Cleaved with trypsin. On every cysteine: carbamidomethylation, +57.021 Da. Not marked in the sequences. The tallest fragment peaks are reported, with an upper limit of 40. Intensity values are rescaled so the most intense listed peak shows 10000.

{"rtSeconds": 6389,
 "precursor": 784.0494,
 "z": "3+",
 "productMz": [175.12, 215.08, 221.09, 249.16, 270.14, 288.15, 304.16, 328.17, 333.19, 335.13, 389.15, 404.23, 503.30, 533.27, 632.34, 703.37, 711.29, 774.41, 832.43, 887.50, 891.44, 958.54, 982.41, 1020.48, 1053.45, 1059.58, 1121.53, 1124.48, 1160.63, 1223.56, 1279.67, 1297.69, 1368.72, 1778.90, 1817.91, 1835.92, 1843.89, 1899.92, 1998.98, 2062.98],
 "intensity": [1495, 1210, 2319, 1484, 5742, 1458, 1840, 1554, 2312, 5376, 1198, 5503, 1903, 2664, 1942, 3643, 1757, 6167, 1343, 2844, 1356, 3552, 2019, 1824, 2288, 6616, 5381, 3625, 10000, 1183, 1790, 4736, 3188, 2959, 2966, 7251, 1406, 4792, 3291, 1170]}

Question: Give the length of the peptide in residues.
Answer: Number of residues: 23.

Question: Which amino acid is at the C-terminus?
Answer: Arginine, i.e. R.

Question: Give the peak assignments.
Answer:
175.12	y1 +R
333.19	y3 +AS
404.23	y4 +A
533.27	y5 +E
632.34	y6 +V
703.37	y7 +A
774.41	y8 +A
887.50	y9 +I
958.54	y10 +A
1059.58	y11 +T
1160.63	y12 +T
1297.69	y13 +H
1368.72	y14 +A
1899.92	y19
2062.98	y20 +Y
288.15	b3 +SSL
982.41	b9
1053.45	b10 +A
1279.67	y13-H2O
1778.90	y18-CH4SO
1835.92	y19-CH4SO
1998.98	y20-CH4SO
270.14	b3-H2O

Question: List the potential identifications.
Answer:
* SSLYGPTEM[Oxidation]AHTTAIAAVEAASR - almost certain
Likely co-fragmented peptide: YGNITECEVVAWK/2 at m/z 784.87, with b2 221.09, b3 335.13, y4 503.30, y7 891.44, y8 1020.48, y9 1121.53